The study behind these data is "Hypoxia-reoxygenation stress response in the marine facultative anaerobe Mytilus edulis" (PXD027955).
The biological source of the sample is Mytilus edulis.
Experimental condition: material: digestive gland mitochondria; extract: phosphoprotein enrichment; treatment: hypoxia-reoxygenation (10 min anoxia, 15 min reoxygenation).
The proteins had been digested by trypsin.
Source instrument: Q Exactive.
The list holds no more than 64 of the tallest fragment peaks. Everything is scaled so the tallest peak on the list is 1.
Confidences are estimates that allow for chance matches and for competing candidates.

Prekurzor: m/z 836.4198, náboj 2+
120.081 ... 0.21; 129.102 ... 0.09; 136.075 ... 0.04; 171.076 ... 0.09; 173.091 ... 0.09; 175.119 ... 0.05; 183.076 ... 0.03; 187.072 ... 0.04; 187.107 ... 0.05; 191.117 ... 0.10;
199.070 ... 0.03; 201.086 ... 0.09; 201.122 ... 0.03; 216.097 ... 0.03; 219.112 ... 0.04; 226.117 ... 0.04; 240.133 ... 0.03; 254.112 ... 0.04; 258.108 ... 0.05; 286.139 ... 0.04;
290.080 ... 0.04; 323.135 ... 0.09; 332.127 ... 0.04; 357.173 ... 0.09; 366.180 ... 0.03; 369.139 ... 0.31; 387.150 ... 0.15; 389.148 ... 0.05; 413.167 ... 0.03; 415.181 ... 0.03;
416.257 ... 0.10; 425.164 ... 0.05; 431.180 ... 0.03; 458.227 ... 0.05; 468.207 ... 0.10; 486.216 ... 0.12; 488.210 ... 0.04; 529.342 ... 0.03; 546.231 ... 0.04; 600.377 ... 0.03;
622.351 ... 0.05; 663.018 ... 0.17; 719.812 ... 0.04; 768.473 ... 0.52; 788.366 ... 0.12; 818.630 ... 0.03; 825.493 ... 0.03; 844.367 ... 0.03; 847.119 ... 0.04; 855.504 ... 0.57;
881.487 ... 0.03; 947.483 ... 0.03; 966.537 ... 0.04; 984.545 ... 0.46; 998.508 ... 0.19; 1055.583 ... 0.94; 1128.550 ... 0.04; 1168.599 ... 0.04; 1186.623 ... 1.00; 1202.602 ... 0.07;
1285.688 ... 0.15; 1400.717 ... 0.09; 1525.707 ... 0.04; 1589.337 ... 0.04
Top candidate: EAADVMAESPAAIQLR
Match confidence: very strong, 99%
Calculated mass: 1670.8298 Da | Precursor error: -2.8 ppm | Share of listed intensity explained: 71% | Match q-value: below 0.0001
Peak assignments: 173.09 -> a2; 175.12 -> y1; 183.08 -> b2-H2O; 187.07 -> int AD; 201.09 -> b2; 240.13 -> int PAA; 254.11 -> b3-H2O; 258.11 -> int AAD; 286.14 -> int ADV; 332.13 -> int MAE; 357.17 -> int AADV; 369.14 -> b4-H2O; 387.15 -> b4; 416.26 -> y3; 458.23 -> a5; 468.21 -> b5-H2O; 486.22 -> b5; 529.34 -> y4; 600.38 -> y5; 768.47 -> y7; 855.50 -> y8; 966.54 -> y9-H2O; 984.55 -> y9; 1055.58 -> y10; 1168.60 -> y11-H2O; 1186.62 -> y11; 1285.69 -> y12; 1400.72 -> y13